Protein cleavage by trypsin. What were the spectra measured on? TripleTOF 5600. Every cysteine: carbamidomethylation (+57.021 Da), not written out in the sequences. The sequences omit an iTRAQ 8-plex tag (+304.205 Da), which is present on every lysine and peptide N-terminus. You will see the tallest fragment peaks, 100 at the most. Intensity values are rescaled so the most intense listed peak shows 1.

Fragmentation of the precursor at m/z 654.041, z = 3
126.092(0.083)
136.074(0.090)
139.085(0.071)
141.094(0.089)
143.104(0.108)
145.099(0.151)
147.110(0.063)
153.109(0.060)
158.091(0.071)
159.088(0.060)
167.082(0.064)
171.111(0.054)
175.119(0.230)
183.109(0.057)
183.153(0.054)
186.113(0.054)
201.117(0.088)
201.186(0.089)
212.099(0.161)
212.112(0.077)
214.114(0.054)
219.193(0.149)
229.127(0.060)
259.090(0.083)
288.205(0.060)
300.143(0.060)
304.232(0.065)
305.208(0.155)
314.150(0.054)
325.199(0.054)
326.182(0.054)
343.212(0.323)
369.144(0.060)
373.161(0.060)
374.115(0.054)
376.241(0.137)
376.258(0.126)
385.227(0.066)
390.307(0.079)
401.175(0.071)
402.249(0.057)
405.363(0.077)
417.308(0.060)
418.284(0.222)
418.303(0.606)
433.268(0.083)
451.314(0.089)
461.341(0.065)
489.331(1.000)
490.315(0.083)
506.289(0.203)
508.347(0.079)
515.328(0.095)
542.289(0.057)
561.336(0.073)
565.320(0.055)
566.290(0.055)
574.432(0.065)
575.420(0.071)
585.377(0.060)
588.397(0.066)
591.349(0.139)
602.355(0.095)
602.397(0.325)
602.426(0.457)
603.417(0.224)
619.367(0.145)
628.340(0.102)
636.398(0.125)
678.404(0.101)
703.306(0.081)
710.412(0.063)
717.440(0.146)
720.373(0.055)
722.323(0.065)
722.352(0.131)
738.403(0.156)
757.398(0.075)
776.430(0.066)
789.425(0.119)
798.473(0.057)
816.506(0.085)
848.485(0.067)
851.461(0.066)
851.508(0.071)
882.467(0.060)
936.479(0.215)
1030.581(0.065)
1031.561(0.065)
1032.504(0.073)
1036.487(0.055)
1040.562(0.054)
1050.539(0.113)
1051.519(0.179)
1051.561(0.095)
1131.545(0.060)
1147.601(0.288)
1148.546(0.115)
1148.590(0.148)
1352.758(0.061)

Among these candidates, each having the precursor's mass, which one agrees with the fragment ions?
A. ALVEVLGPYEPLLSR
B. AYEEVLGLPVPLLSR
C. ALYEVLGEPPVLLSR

ALVEVLGPYEPLLSR (A).

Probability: 0.99
What each peak is: 136.074 = imm. Y; 158.091 = y1-NH3; 175.119 = y1; 305.208 = cleaved tag; 376.241 = b1; 461.341 = a2; 489.331 = b2; 585.377 = y5; 588.397 = b3; 717.440 = b4; 816.506 = b5; 1031.561 = y9